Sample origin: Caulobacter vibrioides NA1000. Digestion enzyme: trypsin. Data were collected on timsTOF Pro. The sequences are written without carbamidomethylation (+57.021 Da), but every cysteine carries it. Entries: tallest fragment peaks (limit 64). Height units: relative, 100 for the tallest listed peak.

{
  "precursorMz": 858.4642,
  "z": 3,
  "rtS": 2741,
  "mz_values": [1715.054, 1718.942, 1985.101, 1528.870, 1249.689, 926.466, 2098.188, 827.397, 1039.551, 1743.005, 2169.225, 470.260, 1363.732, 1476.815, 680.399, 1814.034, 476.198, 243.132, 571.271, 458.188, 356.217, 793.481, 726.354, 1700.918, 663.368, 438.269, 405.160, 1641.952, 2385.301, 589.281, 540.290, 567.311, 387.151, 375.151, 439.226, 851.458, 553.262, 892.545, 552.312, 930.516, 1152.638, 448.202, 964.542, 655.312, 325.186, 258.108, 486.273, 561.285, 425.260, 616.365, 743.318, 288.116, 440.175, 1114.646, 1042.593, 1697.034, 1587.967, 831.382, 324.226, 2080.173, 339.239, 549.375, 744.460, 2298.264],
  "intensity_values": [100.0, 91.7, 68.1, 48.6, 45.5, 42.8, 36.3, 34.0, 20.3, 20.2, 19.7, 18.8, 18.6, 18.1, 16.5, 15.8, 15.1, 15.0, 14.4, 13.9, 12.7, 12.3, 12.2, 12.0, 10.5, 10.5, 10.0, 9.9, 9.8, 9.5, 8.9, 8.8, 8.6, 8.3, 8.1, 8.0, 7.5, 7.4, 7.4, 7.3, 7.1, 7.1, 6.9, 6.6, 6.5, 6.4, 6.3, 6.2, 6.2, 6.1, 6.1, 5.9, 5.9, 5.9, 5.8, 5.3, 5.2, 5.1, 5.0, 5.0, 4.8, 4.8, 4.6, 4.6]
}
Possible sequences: {"TSSEALGNATLPFGLALADKGLDALK": 0.99}
Mods: none; Monoisotopic mass: 2572.3748 Da; Matched intensity: 39%; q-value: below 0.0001; Protein match: Alanine dehydrogenase (CCNA_03689, A0A0H3CC84); Protein positions: 308-333; Taxon: Caulobacter vibrioides; Order not fixed by the main ion series: T1-S2, P12-L15, A16-L17, A18-D19, G21-K26
Annotated peaks: 616.365: y6, 744.460: y7, 930.516: y9, 1114.646: y11, 1528.870: y15, 1641.952: y16, 1743.005: y17, 1814.034: y18, 964.542: y19++, 1985.101: y20, 2098.188: y21, 2169.225: y22, 2298.264: y23, 2385.301: y24, 405.160: b4, 476.198: b5, 589.281: b6, 831.382: b9, 2080.173: y21-H2O, 258.108: b3-H2O, 387.151: b4-H2O, 458.188: b5-H2O, 571.271: b6-H2O, 743.318: b8-NH3, 448.202: a5, 561.285: a6, 288.116: internal SEA, 375.151: internal SSEA, 486.273: internal PFGLA